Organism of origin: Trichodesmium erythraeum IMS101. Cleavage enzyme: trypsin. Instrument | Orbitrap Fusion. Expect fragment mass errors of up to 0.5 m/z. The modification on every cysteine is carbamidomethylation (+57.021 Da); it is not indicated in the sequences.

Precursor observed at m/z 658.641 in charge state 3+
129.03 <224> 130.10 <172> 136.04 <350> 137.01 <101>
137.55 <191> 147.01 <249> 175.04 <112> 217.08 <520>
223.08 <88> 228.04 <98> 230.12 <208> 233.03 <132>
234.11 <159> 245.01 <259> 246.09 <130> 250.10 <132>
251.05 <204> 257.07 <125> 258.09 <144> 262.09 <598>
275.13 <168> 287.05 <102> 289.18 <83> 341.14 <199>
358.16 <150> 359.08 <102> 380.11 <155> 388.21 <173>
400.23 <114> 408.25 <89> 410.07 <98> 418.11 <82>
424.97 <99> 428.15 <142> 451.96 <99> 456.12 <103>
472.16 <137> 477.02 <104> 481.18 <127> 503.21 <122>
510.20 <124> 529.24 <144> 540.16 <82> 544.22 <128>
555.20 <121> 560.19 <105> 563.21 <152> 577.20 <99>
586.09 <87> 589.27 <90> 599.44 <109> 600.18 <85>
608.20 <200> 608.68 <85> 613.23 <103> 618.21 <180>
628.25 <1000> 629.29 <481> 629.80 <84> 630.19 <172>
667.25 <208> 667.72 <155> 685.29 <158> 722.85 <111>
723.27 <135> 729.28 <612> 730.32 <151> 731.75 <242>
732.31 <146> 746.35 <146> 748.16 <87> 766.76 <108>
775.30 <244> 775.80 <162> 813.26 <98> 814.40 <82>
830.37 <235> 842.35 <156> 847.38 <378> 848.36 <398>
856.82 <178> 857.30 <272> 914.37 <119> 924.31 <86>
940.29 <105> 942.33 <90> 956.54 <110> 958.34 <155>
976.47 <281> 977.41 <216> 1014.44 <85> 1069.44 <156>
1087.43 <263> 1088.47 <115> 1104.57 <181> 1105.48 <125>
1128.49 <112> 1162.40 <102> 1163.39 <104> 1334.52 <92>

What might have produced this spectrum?
#1 FNYSETQQETKDDLQK (99%)

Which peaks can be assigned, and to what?
b2 262.09, y14-H2O++ or y14-NH3++ 848.36, y7 847.38, imm(Y) 136.04, y8 976.47, y1 147.01, y13++ 775.30, y12++ 731.75, y7-NH3 830.37, y1-H2O 129.03, y8 13C 977.41, y11++ 667.25, y9 1104.57, y5 618.21, y14++ 856.82, y3 388.21, y2 275.13, a2 234.11, y6 746.35, y2-NH3 258.09, y9 13C 1105.48, y4 503.21, b15++ or y15++ 914.37, a5 613.23

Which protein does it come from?
Leucine--tRNA ligase (leuS, Q114V5), residues 738 to 753.

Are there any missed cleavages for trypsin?
Cleavage was missed after K11, for a total of 1.

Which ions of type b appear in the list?
b2.

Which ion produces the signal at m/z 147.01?
Identity of m/z 147.01: y1 - the last residue (K), charge 1+.